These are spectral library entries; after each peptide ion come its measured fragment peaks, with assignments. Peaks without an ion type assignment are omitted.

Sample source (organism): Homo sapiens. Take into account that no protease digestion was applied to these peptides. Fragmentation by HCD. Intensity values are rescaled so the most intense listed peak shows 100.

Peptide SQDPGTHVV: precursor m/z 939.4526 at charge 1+
110.072|9 <imm(H)>
155.081|1 <internal PG>
209.140|8 <internal HV-CO>
211.120|2 <internal TH-CO>
216.098|2 <b(2)>
217.156|2 <y(2)>
221.103|1 <internal TH-H2O>
237.135|21 <internal HV>
238.118|2 <internal PGT-H2O>
239.114|6 <internal TH>
256.130|3 <internal PGT>
270.108|1 <internal DPG>
296.136|3 <internal GTH>
338.183|5 <internal THV>
354.214|29 <y(3)>
371.157|2 <internal DPGT>
393.189|38 <internal PGTH>
395.203|2 <internal GTHV>
437.254|2 <y(4)-H2O>
455.261|6 <y(4)>
467.186|1 <b(5)-H2O>
492.257|48 <internal PGTHV>
512.285|4 <y(5)>
568.238|3 <b(6)-H2O>
569.220|1 <b(6)-NH3>
586.248|8 <b(6)>
591.328|11 <y(6)-H2O>
609.336|100 <y(6)>
695.316|11 <a(7)>
705.296|16 <b(7)-H2O>
723.307|35 <b(7)>
724.364|4 <y(7)>
794.380|10 <a(8)>
804.363|4 <b(8)-H2O>
822.375|20 <b(8)>
921.443|5 <precursor-H2O>
Probability correct: 99%

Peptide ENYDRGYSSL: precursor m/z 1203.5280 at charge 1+
112.086|3 <imm(R-NH3)>
136.076|18 <imm(Y)>
216.098|2 <a(2)>
219.134|3 <y(2)>
244.093|16 <b(2)>
407.153|3 <b(3)>
522.186|2 <b(4)>
650.288|7 <a(5)>
660.276|2 <b(5)-H2O>
661.264|5 <b(5)-NH3>
665.325|13 <y(6)-NH3>
678.286|21 <b(5)>
682.353|48 <y(6)>
718.278|6 <b(6)-NH3>
735.301|4 <b(6)>
780.352|2 <y(7)-NH3>
797.377|3 <y(7)>
870.370|4 <a(7)>
881.346|4 <b(7)-NH3>
898.374|2 <b(7)>
960.440|3 <y(8)>
968.392|3 <b(8)-NH3>
1055.426|3 <b(9)-NH3>
1057.459|4 <y(9)-NH3>
1072.434|11 <b(9)>
1074.470|12 <y(9)>
1185.519|25 <precursor-H2O>
1186.520|100 <precursor-NH3>
Probability correct: 99%

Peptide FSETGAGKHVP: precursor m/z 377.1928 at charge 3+
110.072|20 <imm(H)>
116.071|31 <y(1)>
120.081|100 <imm(F)>
207.113|9 <a(2)>
215.139|3 <y(2)>
235.108|3 <b(2)>
318.130|2 <internal SET>
352.198|1 <y(3)>
383.712|2 <y(8) 2+>
665.372|2 <y(7)>
766.422|2 <y(8)>
897.421|1 <b(9)-H2O>
Probability correct: 95%

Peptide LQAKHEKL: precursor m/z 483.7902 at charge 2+
110.071|18 <imm(H)>
200.139|13 <internal AK>
225.123|20 <b(2)-NH3>
242.150|60 <b(2)>
260.198|21 <y(2)>
267.111|11 <internal HE>
337.198|14 <internal AKH>
395.205|20 <internal KHE>
418.246|51 <b(7) 2+>
418.738|49 <y(7)-NH3 2+>
427.247|40 <y(7) 2+>
474.776|12 <precursor-H2O 2+>
526.300|32 <y(4)>
560.332|22 <b(5)-H2O>
654.396|12 <y(5)>
707.395|14 <b(6)>
725.431|100 <y(6)>
836.465|26 <y(7)-NH3>
853.487|31 <y(7)>
Probability correct: 99%